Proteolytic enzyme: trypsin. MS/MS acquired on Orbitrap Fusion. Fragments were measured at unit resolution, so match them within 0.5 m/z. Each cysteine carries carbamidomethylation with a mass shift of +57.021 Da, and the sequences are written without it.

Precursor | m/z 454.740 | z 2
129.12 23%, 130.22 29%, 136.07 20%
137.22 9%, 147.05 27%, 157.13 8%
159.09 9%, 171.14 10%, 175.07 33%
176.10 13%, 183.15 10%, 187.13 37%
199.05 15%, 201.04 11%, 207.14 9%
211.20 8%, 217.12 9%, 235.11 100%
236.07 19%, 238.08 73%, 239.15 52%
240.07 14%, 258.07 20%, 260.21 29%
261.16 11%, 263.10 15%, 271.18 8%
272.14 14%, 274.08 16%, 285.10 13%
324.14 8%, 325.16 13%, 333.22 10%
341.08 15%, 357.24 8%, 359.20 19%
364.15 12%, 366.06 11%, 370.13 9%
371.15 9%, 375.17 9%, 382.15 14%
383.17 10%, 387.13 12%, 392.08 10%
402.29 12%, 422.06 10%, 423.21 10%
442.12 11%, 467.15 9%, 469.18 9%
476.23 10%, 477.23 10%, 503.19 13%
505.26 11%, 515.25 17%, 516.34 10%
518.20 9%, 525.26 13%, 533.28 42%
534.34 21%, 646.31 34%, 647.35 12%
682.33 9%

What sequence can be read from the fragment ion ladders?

With m/z 454.740 and charge 2+, the precursor has a neutral mass of 907.465 Da.

y series, reading in from the C-terminus, initial value water plus a proton (19.018):
y1 147.05: +128.03 = K/Q
y2 260.21: +113.16 = L/I
y3 375.17: +114.96 = D
y4 476.23: +101.06 = T
y5 533.28: +57.05 = G
y6 646.31: +113.03 = L/I
From the final y ion to the whole peptide (MH+): 262.16 = perhaps D + F, or D + M(+15.99), or M + M, or V + Y (order unknown)

Partial sequence: {262.16}LGTDL(K/Q). Mass does not tell L from I, so L stands for either.

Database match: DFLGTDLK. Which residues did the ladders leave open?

262.16 = DF (calculated 262.095)
The whole peptide comes to 907.465 Da, against 907.465 measured.

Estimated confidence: almost certain
Peak assignments: 129.12 = y1-H2O+, 147.05 = y1+, 235.11 = a2+, 260.21 = y2+, 263.10 = b2+, 357.24 = y3-H2O+, 375.17 = y3+, 476.23 = y4+, 515.25 = y5-H2O+, 533.28 = y5+, 646.31 = y6+, 647.35 = y6+ M+1